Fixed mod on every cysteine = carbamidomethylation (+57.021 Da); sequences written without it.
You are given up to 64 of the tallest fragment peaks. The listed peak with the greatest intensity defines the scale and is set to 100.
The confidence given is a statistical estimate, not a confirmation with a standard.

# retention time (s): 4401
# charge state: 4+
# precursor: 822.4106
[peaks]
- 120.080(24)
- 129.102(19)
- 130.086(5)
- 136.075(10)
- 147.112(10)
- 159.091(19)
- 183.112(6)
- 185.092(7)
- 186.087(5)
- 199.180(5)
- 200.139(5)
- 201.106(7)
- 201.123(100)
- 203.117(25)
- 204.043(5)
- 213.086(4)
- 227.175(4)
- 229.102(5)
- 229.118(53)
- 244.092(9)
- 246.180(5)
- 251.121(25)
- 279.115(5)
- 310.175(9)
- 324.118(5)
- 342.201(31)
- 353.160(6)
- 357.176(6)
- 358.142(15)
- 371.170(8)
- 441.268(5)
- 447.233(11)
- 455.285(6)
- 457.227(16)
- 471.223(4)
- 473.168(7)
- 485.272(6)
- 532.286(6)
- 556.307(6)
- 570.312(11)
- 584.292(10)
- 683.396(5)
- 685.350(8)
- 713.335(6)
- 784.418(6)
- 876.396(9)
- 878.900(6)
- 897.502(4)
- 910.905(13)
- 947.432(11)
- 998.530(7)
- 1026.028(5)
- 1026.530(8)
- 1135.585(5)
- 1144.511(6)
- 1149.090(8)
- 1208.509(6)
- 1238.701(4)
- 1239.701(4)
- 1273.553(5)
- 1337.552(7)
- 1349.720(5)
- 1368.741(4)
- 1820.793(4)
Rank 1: DLLDLLVEAKQEVPSWLENM[Oxidation]AYEHHYK, 99%
Monoisotopic mass: 3285.6016 Da | Mass error: +3.6 ppm | Explained intensity: 68% | Backbone bonds with an ion: 16 of 26 | Precursor neutral mass: 3285.613 Da | Order not shown by the fragments: D1-L2, V7-Q11, E12-V13, P14-L17, N19-M20
Peaks accounted for: 129.102 y1-H2O; 130.086 y1-NH3; 136.075 Imm-Y; 147.112 y1; 159.091 Imm-W; 185.092 PS internal; 199.180 LL-CO internal; 200.139 AK internal; 201.123 a2; 227.175 LL internal; 229.118 b2; 244.092 EN internal; 310.175 y2; 342.201 b3; 353.160 PSW-H2O internal; 357.176 QEV internal; 371.170 PSW internal; 441.268 DLLV internal; 447.233 y3; 455.285 LLDL internal; 457.227 b4; 485.272 KQEV internal; 570.312 b5; 584.292 y4; 683.396 b6; 713.335 y5; 876.396 y6; 878.900 y14-CH4SO++; 910.905 y14++; 947.432 y7; 1144.511 y18-NH3++; 1208.509 y9; 1238.701 b11; 1239.701 b11 M+1; 1273.553 y10-CH4SO; 1337.552 y10; 1349.720 b12-H2O; 1820.793 y14

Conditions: Derived from Homo sapiens. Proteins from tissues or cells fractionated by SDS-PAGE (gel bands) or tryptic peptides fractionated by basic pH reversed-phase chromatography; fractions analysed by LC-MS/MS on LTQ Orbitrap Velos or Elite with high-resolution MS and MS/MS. Experimental condition: clinical group: histologically normal; time: fetal; material: testis; extract: basic reversed-phase peptide fractionation; method: basic reversed-phase fractionation, LTQ Orbitrap Elite; fraction: 14. enzyme=trypsin. The method of fragmentation was HCD.